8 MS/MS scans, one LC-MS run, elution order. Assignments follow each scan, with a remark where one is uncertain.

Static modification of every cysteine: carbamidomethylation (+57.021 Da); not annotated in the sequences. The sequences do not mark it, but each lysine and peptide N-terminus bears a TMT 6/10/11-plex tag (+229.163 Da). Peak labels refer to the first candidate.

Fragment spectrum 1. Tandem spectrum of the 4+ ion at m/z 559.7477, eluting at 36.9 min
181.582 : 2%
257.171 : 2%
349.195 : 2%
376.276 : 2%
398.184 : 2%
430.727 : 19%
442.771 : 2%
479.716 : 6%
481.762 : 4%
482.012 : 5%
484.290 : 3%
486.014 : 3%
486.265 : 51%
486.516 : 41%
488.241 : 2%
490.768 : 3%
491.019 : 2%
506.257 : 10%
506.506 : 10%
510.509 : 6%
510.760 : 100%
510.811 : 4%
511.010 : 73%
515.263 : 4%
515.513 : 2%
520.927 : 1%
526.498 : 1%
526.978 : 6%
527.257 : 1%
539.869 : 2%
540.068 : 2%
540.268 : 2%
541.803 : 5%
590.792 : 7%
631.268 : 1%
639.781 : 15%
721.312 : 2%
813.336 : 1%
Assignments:
376.276  y1
257.171  y2++
398.184  y4++
479.716  y5++
639.781  b6++
721.312  b7++
349.195  y4-H3PO4++
430.727  y5-H3PO4++
488.241  y6-H3PO4++
442.771  b4-H3PO4++
590.792  b6-H3PO4++
631.268  b6-NH3++
813.336  b9-H3PO4++
Hits: {"NKNS[Phospho]T[Phospho]DYS[Phospho]DHK": "good"}
Matched intensity: 16%; Precursor neutral mass: 2234.962 Da; Stretches of unproven order: N1-D6, S8-D9

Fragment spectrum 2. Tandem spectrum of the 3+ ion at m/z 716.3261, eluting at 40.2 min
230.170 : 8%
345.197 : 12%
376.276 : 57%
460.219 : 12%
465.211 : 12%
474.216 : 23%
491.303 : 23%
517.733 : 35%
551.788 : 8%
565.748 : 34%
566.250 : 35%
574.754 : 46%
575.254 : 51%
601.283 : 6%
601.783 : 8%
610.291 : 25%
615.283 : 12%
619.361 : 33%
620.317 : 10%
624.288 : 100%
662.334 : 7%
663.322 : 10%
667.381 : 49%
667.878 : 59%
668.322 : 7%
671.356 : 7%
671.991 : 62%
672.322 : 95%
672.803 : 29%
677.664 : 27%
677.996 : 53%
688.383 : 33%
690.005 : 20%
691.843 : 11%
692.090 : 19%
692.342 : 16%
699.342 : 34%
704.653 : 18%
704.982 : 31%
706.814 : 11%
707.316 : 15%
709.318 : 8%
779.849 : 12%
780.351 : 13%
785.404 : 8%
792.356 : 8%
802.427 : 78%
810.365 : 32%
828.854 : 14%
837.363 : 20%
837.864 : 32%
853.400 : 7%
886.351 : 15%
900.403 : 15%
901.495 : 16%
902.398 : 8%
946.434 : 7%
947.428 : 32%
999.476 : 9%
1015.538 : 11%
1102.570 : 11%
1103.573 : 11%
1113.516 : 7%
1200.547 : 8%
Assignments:
376.276  y1
491.303  y2
619.361  y3
900.403  y5
999.476  y6
1113.516  y7
1200.547  y8
345.197  b1
709.318  b4
810.365  b5
947.428  b6
474.216  b6++
517.733  b7++
574.754  b8++
624.288  b9++
886.351  b13++
688.383  y4-H3PO4
802.427  y5-H3PO4
901.495  y6-H3PO4
1015.538  y7-H3PO4
1102.570  y8-H3PO4
551.788  y8-H3PO4++
620.317  y9-H3PO4++
792.356  b5-H2O
465.211  b6-H2O++
565.748  b8-H2O++
615.283  b9-H2O++
672.803  b10-NH3++
779.849  b12-H3PO4++
837.363  b13-H3PO4++
230.170  cleaved tag
566.250  b8-H2O++ 13C
575.254  b8++ 13C
780.351  b12-H3PO4++ 13C
837.864  b13-H3PO4++ 13C
1103.573  y8-H3PO4 13C
Hits: {"N[Deamidated]GCFTHSNVNS[Phospho]QDK": "good"}
Matched intensity: 58%; Precursor neutral mass: 2145.956 Da; Stretches of unproven order: G2-F4, N10-S11

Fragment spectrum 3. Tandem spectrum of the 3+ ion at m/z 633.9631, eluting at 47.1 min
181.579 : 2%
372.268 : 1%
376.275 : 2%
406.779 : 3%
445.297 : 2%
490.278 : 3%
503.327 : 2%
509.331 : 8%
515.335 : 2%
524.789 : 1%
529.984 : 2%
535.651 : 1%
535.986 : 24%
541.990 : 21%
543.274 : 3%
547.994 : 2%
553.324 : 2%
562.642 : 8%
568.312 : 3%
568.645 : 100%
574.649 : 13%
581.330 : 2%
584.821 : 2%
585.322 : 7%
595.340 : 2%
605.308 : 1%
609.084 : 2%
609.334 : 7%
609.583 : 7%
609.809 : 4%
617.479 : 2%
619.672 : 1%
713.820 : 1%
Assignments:
376.275  y1
543.274  y2
372.268  b2++
445.297  y2-H3PO4
406.779  b3-H3PO4++
490.278  b4-H3PO4++
713.820  b7-H3PO4++
Hits: {"RKS[Phospho]S[Phospho]S[Phospho]IS[Phospho]K": "good"}
Matched intensity: 6%; Precursor neutral mass: 1898.867 Da; Stretches of unproven order: R1-K2, S3-I6

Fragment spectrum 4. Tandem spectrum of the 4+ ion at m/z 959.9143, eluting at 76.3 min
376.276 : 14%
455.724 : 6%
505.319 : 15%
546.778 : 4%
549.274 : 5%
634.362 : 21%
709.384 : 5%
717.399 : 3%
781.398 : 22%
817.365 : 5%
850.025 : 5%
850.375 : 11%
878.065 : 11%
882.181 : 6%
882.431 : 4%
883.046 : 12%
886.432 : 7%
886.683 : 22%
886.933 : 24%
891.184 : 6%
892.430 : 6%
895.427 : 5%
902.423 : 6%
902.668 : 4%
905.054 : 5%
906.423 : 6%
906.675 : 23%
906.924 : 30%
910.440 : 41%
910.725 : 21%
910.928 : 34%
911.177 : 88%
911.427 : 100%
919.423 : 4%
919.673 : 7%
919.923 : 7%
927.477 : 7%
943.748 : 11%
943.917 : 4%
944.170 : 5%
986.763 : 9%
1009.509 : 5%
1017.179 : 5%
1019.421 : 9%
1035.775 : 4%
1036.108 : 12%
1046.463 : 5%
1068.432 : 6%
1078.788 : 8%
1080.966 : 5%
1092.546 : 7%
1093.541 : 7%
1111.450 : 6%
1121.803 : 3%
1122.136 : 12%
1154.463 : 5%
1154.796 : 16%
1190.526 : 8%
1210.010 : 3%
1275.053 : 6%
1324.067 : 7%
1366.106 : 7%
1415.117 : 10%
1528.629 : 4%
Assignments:
376.276  y1
505.319  y2
634.362  y3
781.398  y4
910.440  y5
455.724  y5++
1009.509  y6
1190.526  y7
549.274  b5++
1080.966  b11++
1210.010  b13++
850.025  b14+++
1324.067  b15++
883.046  b15+++
1528.629  b18++
1019.421  b18+++
1068.432  b19+++
1111.450  b20+++
1154.463  b21+++
717.399  y4-CH4SO
892.430  y5-H2O
1092.546  y7-H3PO4
546.778  y7-H3PO4++
1415.117  b17-H3PO4++
943.917  prec-CH4SO++++
944.170  prec-CH4SO++++ 13C
1093.541  y7-H3PO4 13C
1154.796  b21+++ 13C
Hits: {"NKNS[Phospho]DKS[Phospho]ET[Phospho]NDEEEVT[Phospho]VEM[Oxidation]EEK": "good"}
Matched intensity: 33%; Precursor neutral mass: 3835.628 Da; Stretches of unproven order: N1-D5, K6-D11

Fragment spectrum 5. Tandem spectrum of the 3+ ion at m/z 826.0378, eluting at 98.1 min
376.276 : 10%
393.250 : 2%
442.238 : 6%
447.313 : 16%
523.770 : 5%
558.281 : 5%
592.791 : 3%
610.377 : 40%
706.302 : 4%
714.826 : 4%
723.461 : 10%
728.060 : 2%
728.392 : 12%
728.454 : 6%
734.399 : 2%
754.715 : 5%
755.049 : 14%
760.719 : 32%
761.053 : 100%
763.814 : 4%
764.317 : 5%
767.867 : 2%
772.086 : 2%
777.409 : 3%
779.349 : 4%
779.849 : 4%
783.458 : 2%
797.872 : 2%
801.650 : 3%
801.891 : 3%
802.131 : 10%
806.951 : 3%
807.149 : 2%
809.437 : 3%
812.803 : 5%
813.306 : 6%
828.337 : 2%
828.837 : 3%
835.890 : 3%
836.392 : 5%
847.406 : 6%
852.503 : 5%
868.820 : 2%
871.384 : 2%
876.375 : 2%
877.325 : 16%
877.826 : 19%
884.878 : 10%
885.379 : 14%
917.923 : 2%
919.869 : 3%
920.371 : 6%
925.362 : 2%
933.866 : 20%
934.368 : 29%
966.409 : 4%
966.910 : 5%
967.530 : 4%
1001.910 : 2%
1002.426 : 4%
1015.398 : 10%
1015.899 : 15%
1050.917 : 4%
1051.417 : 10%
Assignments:
376.276  y1
447.313  y2
610.377  y3
723.461  y4
852.503  y5
967.530  y6
442.238  b3++
523.770  b4++
812.803  b8++
877.325  b9++
933.866  b10++
1015.398  b11++
1050.917  b12++
393.250  b3-H3PO4++
558.281  b5-H3PO4++
706.302  b7-H3PO4++
763.814  b8-H3PO4++
828.337  b9-H3PO4++
884.878  b10-H3PO4++
925.362  b10-NH3++
966.409  b11-H3PO4++
764.317  b8-H3PO4++ 13C
813.306  b8++ 13C
828.837  b9-H3PO4++ 13C
877.826  b9++ 13C
885.379  b10-H3PO4++ 13C
934.368  b10++ 13C
966.910  b11-H3PO4++ 13C
1015.899  b11++ 13C
1051.417  b12++ 13C
Hits: {"KT[Phospho]DYS[Phospho]S[Phospho]EDEIYAK": "good"}
Matched intensity: 53%; Precursor neutral mass: 2475.092 Da; Stretches of unproven order: K1-D3, S5-E7

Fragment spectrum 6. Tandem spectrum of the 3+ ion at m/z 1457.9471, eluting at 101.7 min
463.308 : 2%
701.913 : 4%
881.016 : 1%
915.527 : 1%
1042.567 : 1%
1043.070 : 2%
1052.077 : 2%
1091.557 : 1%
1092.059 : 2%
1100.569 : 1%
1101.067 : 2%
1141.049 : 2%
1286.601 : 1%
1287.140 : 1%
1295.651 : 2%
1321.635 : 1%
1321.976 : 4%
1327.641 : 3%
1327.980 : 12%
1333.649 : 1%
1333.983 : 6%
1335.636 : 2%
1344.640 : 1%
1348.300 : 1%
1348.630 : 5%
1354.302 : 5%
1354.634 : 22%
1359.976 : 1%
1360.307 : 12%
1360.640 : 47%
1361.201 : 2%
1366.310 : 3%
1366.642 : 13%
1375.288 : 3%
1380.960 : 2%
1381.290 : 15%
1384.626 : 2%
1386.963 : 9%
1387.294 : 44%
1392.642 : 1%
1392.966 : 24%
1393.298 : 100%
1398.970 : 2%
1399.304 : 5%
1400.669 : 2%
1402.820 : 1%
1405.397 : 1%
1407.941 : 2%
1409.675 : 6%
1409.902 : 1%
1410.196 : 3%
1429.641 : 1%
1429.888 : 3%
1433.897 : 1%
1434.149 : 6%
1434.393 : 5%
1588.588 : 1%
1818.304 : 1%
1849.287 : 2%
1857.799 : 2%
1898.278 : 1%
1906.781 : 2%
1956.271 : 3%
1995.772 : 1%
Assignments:
463.308  y2
1402.820  b9
701.913  b9++
1100.569  b16++
1091.557  b16-H2O++
1092.059  b16-NH3++
1335.636  b20-NH3++
1101.067  b16++ 13C
Hits: {"SRQGTQASKPFLS[Phospho]SADNEEDEES[Phospho]S[Phospho]FSS[Phospho]NDSK": "speculative", "SRQGTQASKPFLS[Phospho]SADNEEDEES[Phospho]S[Phospho]FS[Phospho]SNDSK": "speculative", "SRQGTQASKPFLS[Phospho]S[Phospho]ADNEEDEES[Phospho]S[Phospho]FSSNDSK": "speculative"}
The peaks do not settle the modification site.
Precursor neutral mass: 4370.819 Da

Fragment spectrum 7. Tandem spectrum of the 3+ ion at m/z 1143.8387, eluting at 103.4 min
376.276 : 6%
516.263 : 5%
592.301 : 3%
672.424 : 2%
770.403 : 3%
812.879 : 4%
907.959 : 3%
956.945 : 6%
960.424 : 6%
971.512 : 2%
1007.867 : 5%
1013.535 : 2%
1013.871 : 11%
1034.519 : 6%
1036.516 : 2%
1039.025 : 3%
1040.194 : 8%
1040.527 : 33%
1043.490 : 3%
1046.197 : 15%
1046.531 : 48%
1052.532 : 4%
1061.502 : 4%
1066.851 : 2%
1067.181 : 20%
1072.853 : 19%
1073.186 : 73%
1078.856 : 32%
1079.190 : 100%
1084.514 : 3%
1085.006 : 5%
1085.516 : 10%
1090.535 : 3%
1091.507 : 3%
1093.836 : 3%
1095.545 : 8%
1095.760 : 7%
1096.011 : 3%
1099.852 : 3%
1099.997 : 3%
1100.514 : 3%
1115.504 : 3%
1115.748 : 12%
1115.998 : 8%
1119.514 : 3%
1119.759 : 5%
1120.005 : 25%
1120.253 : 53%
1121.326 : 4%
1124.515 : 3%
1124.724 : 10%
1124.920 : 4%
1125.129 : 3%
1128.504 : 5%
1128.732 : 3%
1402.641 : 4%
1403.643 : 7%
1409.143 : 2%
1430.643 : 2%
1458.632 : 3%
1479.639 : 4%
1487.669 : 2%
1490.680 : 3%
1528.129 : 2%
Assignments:
376.276  y1
770.403  y4
516.263  b3
960.424  b7
1402.641  b11
672.424  y4-H3PO4
1084.514  b16-H3PO4++
1403.643  b11 13C
Hits: {"GNDNTNDTNNLSS[Phospho]AKT[Phospho]S[Phospho]NIS[Phospho]NLK": "speculative", "GNDNTNDTNNLS[Phospho]S[Phospho]AKTS[Phospho]NIS[Phospho]NLK": "speculative", "GNDNTNDTNNLS[Phospho]SAKT[Phospho]S[Phospho]NIS[Phospho]NLK": "speculative", "GNDNTNDT[Phospho]NNLS[Phospho]SAKTS[Phospho]NIS[Phospho]NLK": "speculative"}
The peaks do not settle the modification site.
Precursor neutral mass: 3428.494 Da

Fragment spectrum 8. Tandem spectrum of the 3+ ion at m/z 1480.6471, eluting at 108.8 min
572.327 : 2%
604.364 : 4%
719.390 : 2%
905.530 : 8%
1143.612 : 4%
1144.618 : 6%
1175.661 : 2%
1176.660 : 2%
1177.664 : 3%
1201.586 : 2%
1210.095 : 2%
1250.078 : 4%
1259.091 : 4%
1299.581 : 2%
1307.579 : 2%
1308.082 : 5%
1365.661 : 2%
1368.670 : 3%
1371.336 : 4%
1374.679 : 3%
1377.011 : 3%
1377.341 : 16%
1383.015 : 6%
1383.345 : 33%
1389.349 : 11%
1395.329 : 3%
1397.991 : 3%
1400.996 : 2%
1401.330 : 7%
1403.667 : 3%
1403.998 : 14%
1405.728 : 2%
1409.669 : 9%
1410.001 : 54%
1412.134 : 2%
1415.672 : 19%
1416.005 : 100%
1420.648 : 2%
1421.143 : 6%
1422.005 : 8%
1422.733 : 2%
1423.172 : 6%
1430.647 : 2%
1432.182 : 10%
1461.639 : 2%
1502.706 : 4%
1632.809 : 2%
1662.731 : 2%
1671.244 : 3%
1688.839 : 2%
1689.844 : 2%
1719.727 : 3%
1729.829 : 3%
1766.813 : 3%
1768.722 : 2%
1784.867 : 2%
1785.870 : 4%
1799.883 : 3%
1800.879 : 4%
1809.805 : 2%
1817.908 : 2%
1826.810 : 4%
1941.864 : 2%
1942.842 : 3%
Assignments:
905.530  y6
1826.810  y13
1502.706  b11
1307.579  b18++
1420.648  y20-H3PO4++
1308.082  b18++ 13C
Hits: {"S[Phospho]TSNIGIELYDNEKNS[Phospho]DDS[Phospho]CVHNEDSNNLTK": "speculative", "STS[Phospho]NIGIELYDNEKNS[Phospho]DDS[Phospho]CVHNEDSNNLTK": "speculative", "ST[Phospho]SNIGIELYDNEKNS[Phospho]DDS[Phospho]CVHNEDSNNLTK": "speculative"}
The peaks do not settle the modification site.
Precursor neutral mass: 4438.919 Da

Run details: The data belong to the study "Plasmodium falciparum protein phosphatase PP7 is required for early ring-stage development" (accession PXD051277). Organism(s): Plasmodium falciparum 3D7. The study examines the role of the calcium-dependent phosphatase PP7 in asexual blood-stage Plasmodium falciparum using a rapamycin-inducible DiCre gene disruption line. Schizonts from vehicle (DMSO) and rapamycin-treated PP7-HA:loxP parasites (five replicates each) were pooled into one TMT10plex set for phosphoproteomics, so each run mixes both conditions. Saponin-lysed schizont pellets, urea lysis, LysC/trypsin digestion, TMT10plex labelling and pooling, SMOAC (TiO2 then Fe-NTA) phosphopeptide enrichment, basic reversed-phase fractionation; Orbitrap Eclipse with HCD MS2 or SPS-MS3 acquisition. The sample: strain: 3D7 DiCre PP7-HA:loxP; material: schizonts (saponin-lysed parasite pellet); medium: RPMI 1640 with Albumax II in human erythrocytes; extract: SMOAC phosphopeptide enrichment, basic reversed-phase fractionation; tmt channels: vehicle (DMSO) vs rapamycin-induced PP7 disruption, 5 each; fraction: fraction 4. Proteolytic enzyme: trypsin. Instrument: Orbitrap Eclipse; fragmentation: CID.